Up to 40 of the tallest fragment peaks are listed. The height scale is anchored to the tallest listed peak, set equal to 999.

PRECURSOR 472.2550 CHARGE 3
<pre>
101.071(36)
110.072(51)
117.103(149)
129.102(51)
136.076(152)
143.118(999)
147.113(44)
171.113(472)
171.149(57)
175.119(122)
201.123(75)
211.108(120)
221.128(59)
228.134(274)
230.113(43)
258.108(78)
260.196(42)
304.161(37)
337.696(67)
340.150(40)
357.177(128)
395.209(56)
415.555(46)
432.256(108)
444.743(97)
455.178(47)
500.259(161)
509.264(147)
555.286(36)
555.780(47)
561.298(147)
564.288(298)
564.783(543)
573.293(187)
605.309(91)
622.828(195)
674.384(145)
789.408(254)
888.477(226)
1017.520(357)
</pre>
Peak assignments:
- 175.119: y_1
- 304.161: y_2
- 432.256: y_3
- 561.298: y_4
- 674.384: y_5
- 337.696: y_5^2
- 789.408: y_6
- 395.209: y_6^2
- 888.477: y_7
- 444.743: y_7^2
- 1017.520: y_8
- 509.264: y_8^2
- 573.293: y_9^2
- 622.828: y_10^2
- 415.555: y_10^3
- 171.113: b_2
- 500.259: y_8-H2O^2
- 564.288: y_9-H2O^2
- 564.783: y_9-NH3^2
- 143.118: a_2
- 228.134: internal VQ
- 230.113: internal QE-CO
- 258.108: internal QE
- 357.177: internal VQE
- 101.071: Imm-Q
ID: AVVQEVDIEKER
Posterior probability: 0.99
PTMs: none; Chemical formula: C60H103N17O22; Calculated monoisotopic mass: 1413.7464 Da; Precursor mass error: -2.2 ppm; Backbone bonds with an ion: 10 of 11; Species: Paracoccus denitrificans; Measured neutral mass: 1413.743 Da

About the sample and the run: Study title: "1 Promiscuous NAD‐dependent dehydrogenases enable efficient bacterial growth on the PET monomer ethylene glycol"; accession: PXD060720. The sample derives from Paracoccus denitrificans SD1. Proteolytic enzyme: trypsin. Tandem mass spectra were obtained on Orbitrap Exploris 480 by means of HCD fragmentation.